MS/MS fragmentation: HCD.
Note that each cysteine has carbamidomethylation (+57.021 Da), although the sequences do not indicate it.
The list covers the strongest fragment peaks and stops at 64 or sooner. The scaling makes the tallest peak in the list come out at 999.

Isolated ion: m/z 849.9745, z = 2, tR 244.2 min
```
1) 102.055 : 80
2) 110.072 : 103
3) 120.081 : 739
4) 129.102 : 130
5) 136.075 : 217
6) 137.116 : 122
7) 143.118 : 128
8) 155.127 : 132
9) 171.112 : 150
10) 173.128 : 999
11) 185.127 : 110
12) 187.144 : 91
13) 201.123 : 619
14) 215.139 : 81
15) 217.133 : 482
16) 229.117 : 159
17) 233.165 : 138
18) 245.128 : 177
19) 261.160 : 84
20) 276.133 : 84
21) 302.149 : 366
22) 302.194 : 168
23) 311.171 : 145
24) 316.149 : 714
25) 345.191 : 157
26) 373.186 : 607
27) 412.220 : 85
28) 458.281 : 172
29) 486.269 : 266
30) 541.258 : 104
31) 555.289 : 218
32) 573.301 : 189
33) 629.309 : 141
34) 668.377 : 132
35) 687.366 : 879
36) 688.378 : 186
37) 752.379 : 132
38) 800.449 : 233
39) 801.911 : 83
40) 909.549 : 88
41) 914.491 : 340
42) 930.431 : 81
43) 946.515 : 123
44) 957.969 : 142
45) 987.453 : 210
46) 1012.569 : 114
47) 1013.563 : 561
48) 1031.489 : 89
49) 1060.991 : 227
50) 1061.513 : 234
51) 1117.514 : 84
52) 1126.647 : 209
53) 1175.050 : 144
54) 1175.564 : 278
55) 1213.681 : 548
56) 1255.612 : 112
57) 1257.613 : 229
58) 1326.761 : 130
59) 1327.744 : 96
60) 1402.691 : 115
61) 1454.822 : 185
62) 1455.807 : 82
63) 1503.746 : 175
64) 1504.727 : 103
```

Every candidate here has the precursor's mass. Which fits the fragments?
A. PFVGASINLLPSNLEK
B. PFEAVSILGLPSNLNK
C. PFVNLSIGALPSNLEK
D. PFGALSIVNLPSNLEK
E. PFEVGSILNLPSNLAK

Answer: D

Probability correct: 0.99
Matched peaks:
- 102.055: Imm-E
- 120.081: Imm-F
- 129.102: y1-H2O
- 173.128: internal LS-CO
- 185.127: internal AL
- 201.123: internal LS
- 217.133: a2
- 245.128: b2
- 276.133: internal FGA
- 302.149: b3
- 345.191: a4
- 373.186: b4
- 412.220: internal NLPS
- 486.269: b5
- 541.258: internal PSNLE
- 555.289: b6-H2O
- 573.301: b6
- 668.377: b7-H2O
- 687.366: y6
- 800.449: y7
- 914.491: y8
- 1012.569: b10
- 1013.563: y9
- 1126.647: y10
- 1213.681: y11
- 1326.761: y12
- 1454.822: y14